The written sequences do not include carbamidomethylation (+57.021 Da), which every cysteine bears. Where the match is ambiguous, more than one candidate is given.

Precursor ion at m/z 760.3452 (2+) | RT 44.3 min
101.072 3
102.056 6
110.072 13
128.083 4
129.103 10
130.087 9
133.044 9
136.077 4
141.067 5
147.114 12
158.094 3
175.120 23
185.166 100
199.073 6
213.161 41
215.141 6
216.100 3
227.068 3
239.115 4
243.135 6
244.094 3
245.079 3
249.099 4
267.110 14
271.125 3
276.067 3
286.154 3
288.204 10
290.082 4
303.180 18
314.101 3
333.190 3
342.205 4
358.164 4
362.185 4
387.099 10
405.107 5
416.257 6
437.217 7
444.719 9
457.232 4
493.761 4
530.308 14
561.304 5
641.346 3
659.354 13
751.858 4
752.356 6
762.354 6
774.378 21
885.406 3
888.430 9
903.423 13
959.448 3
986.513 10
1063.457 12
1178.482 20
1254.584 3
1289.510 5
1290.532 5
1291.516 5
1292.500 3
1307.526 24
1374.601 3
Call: VIQ(deam)DCEDENIQR
ID confidence: secure, 99%
Calculated monoisotopic mass: 1518.6620 Da
Mass error: +9.1 ppm
Matched intensity: 65%
Bond coverage: 9 of 11
Protein: Integrin alpha-1 (ITGA1, P56199)
Residues: 293-304
Species: Homo sapiens
Identified fragments:
101.072 3 Imm-Q
102.056 6 Imm-E
110.072 13 ?
128.083 4 ?
129.103 10 ?
130.087 9 ?
133.044 9 Imm-C(cam)
136.077 4 ?
141.067 5 ?
147.114 12 ?
158.094 3 y1-NH3
175.120 23 y1
185.166 100 a2
199.073 6 ?
213.161 41 b2
215.141 6 internal IQ(deam)-CO
216.100 3 internal EN-CO
227.068 3 ?
239.115 4 ?
243.135 6 internal IQ(deam)
244.094 3 internal EN
245.079 3 internal Q(deam)D
249.099 4 ?
267.110 14 ?
271.125 3 ?
276.067 3 internal DC
286.154 3 y2-NH3
288.204 10 ?
290.082 4 internal CE
303.180 18 y2
314.101 3 ?
333.190 3 ?
342.205 4 b3
358.164 4 internal IQ(deam)D
362.185 4 ?
387.099 10 ?
405.107 5 internal Q(deam)DC
416.257 6 ?
437.217 7 ?
444.719 9 ?
457.232 4 b4
493.761 4 ?
530.308 14 y4
561.304 5 ?
641.346 3 y5-H2O
659.354 13 y5
751.858 4 ?
752.356 6 ?
762.354 6 ?
774.378 21 y6
885.406 3 y7-H2O
888.430 9 ?
903.423 13 y7
959.448 3 ?
986.513 10 ?
1063.457 12 y8
1178.482 20 y9
1254.584 3 ?
1289.510 5 y10-H2O
1290.532 5 ?
1291.516 5 ?
1292.500 3 ?
1307.526 24 y10
1374.601 3 ?

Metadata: Sampled organism(s): Homo sapiens. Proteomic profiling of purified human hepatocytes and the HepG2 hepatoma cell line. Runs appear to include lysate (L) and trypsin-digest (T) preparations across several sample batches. Protein digestion was performed with trypsin. Fragmentation = HCD.